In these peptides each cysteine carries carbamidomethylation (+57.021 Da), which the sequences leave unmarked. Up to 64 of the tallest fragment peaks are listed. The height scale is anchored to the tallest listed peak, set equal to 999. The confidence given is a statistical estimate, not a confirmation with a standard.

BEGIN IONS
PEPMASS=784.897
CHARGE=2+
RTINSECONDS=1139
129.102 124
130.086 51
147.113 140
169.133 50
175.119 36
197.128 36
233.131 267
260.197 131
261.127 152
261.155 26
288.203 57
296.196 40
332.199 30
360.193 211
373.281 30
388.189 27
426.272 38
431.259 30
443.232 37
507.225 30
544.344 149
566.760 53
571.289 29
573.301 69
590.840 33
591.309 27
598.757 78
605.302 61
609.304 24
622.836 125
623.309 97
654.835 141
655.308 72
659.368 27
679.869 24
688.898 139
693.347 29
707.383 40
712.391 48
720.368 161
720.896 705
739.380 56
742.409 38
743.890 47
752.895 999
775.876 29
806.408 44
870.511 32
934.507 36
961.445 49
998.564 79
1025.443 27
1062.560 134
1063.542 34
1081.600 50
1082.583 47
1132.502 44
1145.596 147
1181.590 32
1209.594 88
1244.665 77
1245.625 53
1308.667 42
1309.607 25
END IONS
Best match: M(ox)IVM(ox)GSKMDGNLLK
Posterior probability: 0.80
Other candidates: M(ox)IVMGSKM(ox)DGNLLK [0.20]
Precursor neutral mass: 1567.779 Da
Peak annotations (top candidate): 147.113 (y1) | 260.197 (y2) | 373.281 (y3) | 544.344 (y5) | 659.368 (y6) | 1062.560 (y10) | 1209.594 (y11) | 605.302 (y11(2+)) | 1308.667 (y12) | 654.835 (y12(2+)) | 261.127 (b2) | 360.193 (b3) | 507.225 (b4) | 1025.443 (b9) | 598.757 (b11(2+)) | 1309.607 (b12) | 655.308 (b12(2+)) | 129.102 (y1-H2O) | 130.086 (y1-NH3) | 1145.596 (y11-CH4SO) | 573.301 (y11-CH4SO(2+)) | 1244.665 (y12-CH4SO) | 622.836 (y12-CH4SO(2+)) | 197.128 (b2-CH4SO) | 296.196 (b3-CH4SO) | 443.232 (b4-CH4SO) | 961.445 (b9-CH4SO) | 233.131 (a2) | 332.199 (a3) | 752.895 (precursor-CH4SO(2+))

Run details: The digest was prepared with trypsin. Fragmentation: HCD.